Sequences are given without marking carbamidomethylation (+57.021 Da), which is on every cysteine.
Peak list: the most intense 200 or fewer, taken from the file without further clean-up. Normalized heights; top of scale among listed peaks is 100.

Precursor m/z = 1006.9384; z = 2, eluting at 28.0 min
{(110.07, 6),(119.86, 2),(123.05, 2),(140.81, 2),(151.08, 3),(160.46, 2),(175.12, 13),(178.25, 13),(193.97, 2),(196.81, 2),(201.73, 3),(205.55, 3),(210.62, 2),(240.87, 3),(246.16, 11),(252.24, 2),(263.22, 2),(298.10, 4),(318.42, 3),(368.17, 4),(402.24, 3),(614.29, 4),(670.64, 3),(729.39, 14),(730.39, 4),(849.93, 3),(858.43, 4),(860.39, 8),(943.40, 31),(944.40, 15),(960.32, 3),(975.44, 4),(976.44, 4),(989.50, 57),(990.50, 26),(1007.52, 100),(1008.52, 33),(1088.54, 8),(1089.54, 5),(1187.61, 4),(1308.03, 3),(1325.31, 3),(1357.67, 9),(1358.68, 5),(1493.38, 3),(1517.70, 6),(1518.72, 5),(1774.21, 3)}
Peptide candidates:
#1 FM(+15.99)HCSM(+15.99)VVMEPETGAVR, probability 90%
Chemical formula: C83H133N23O27S4
Calculated monoisotopic mass: 2011.8624 Da
Share of listed intensity explained: 18%
Bond coverage: 6 of 16
Neutral mass: 2011.862 Da
Order not shown by the fragments: F1-M6, V8-M9, P11-T13, G14-V16
Peak annotations:
729.39,y7
175.12,y1
1357.67,y13-64
1088.54,y10
1517.70,y14-64
110.07,imm. H
1358.68,y13-64 13C
1089.54,y10 13C
730.39,y7 13C
1187.61,y11
368.17,b3-64
858.43,y8
402.24,y4

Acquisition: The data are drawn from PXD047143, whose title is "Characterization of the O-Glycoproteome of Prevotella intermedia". Derived from Prevotella intermedia ATCC 25611 = DSM 20706. Experimental condition: strain: ATCC 25611. The protein sample was treated with trypsin for digestion. Mass spectrometer used: Orbitrap Fusion Lumos.